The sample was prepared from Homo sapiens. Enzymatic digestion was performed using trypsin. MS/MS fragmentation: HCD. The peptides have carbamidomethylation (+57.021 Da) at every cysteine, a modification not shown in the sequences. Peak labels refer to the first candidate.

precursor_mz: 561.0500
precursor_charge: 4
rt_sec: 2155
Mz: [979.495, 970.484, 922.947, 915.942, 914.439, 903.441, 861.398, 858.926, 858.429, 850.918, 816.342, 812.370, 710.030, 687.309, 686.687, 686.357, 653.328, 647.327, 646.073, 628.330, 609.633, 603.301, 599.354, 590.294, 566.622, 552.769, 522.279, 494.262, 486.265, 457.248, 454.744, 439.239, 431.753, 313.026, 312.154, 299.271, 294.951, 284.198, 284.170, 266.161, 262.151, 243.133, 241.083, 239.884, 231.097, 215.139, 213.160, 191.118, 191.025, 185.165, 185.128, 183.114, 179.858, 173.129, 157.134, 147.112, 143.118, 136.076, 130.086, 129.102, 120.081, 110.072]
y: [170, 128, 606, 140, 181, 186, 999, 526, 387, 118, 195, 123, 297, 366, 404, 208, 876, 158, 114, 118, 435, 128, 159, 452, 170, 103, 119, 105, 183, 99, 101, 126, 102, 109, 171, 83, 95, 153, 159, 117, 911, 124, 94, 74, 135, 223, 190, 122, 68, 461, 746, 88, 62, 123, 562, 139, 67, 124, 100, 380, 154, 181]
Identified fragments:
147.11: y1 +K
284.17: y2 +H
431.75: y7^2+
858.43: y14^2+
686.36: y17^3+ +VLE
710.03: y18^3+ +A
185.13: b2 +LA
284.20: b3 +V
922.95: b16^2+
979.50: b17^2+ +I
653.33: b17^3+
129.10: y1-H2O
130.09: y1-NH3
266.16: y2-H2O
914.44: b16-NH3^2+
970.48: b17-H2O^2+
157.13: a2
110.07: Imm-H
686.69: y17^3+ isotope
858.93: y14^2+ isotope
Candidates:
1. LAVLEEETNKHDTHINIHK, good, 90%
Molecular formula: C97H157N29O32
Theoretical neutral mass: 2240.1549 Da
Matched intensity: 44%
Cleavages seen: 8 of 18
Order taken from the database: L4-E5, E6-D12, T13-N16